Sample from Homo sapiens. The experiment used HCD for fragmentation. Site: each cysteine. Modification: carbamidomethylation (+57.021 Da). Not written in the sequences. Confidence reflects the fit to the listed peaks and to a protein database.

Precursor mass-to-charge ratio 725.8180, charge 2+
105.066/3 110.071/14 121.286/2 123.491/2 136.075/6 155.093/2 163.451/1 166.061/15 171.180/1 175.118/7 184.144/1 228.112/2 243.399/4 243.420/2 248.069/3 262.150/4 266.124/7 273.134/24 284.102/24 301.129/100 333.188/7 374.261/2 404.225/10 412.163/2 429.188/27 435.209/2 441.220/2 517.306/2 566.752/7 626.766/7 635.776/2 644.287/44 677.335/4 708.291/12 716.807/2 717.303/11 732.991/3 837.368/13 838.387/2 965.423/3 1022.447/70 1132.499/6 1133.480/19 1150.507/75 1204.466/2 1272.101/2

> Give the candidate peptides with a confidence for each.
1. YHQGQCCIAASR | 99%

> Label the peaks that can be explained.
mz,ion
110.07,imm H
136.08,imm Y
175.12,y1
262.15,y2
266.12,int. HQ
273.13,a2
301.13,b2
333.19,y3
404.23,y4
412.16,b3-NH3
429.19,b3
517.31,y5
566.75,y10-H2O 2+
635.78,y11-NH3 2+
644.29,y11 2+
677.34,y6
716.81,prec-H2O 2+
717.30,prec-NH3 2+
837.37,y7
965.42,y8
1022.45,y9
1132.50,y10-H2O
1133.48,y10-NH3
1150.51,y10